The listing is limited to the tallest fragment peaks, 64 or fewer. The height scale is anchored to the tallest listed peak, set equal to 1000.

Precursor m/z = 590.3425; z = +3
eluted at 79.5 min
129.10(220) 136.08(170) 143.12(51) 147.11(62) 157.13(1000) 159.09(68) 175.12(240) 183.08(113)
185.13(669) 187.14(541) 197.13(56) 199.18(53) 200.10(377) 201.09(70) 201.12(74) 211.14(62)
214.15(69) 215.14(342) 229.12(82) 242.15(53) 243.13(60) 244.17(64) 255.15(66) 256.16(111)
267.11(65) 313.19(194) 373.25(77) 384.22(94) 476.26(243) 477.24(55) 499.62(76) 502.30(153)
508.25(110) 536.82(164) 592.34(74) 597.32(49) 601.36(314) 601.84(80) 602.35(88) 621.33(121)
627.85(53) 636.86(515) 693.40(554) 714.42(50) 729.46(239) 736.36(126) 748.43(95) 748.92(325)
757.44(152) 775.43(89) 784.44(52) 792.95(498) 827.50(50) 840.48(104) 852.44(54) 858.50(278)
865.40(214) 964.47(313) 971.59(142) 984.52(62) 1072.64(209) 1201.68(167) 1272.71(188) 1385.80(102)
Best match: ALAQLAETLEKVEVVR
Confidence: confident, 99%
Chemical formula: C78H137N21O25 | Theoretical neutral mass: 1768.0094 Da | Precursor mass error: -2.1 ppm | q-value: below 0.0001 | Protein: PX domain-containing protein (A0A7M7T7P7) | Location: 359-374 | Taxon: Nasonia vitripennis | Measured neutral mass: 1768.006 Da | Residues the ladder does not order: A1-L2, K11-V12
Fragment matches: 175.12: y1 +R, 373.25: y3 +VV, 502.30: y4 +E, 729.46: y6 +KV, 858.50: y7 +E, 971.59: y8 +L, 1072.64: y9 +T, 536.82: y9++, 1201.68: y10 +E, 1272.71: y11 +A, 636.86: y11++, 1385.80: y12 +L, 693.40: y12++, 757.44: y13++ +Q, 792.95: y14++ +A, 185.13: b2 +AL, 256.16: b3 +A, 384.22: b4 +Q, 748.43: b14++, 592.34: y10-H2O++, 627.85: y11-H2O++, 748.92: y13-NH3++, 784.44: y14-NH3++, 157.13: a2, 183.08: int. AE-H2O, 187.14: int. TL-CO, 197.13: int. TL-H2O, 200.10: int. AQ, 201.09: int. AE, 201.12: int. VE-CO, 214.15: int. QL-CO, 215.14: int. TL, 229.12: int. VE, 242.15: int. QL, 243.13: int. LE, 313.19: int. LAQ

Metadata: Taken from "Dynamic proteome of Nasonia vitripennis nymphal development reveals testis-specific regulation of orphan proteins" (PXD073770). The biological source of the sample is Nasonia vitripennis. Proteolytic enzyme: trypsin. Recorded on Q Exactive HF.